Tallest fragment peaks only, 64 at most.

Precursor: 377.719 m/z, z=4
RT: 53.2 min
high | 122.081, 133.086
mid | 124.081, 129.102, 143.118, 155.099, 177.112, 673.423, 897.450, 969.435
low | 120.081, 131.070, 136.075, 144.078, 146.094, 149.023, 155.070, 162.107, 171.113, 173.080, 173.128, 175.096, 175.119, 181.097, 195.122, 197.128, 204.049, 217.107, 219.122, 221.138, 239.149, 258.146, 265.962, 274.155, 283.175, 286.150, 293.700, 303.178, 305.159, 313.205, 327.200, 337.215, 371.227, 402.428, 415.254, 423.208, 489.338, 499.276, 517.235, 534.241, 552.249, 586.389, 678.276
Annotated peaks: y4 489.338; y5 +P 586.389; y5(2+) 293.700; y6 +S 673.423; y6(2+) 337.215; b3 +KYM 423.208; b4 +E 552.249; y1-18 129.102; b2-18 274.155; b4-18 534.241; imm Y 136.075
Peptide call: KYMELGISPTIKK
Conf.: highly likely
Calculated monoisotopic mass: 1506.8480 Da | Intensity explained: 9% | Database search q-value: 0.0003 | Protein's organism: Homo sapiens | Precursor neutral mass: 1506.847 Da

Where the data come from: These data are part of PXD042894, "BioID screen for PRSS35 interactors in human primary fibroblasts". Derived from Homo sapiens. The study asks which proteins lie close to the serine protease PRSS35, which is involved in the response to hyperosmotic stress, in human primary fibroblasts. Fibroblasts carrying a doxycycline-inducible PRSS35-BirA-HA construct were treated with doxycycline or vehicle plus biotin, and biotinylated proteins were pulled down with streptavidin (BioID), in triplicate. Sample details: strain: primary fibroblasts; material: cells; genotype: doxycycline-inducible PRSS35-BirA-HA; treatment: doxycycline + biotin; dose: 20 ng/ml doxycycline, 50 uM biotin; time: 16 h pre-treatment then 24 h with biotin; extract: streptavidin pull-down of biotinylated proteins. Enzyme used for proteolysis: trypsin. The mass spectrometer was Q Exactive HF.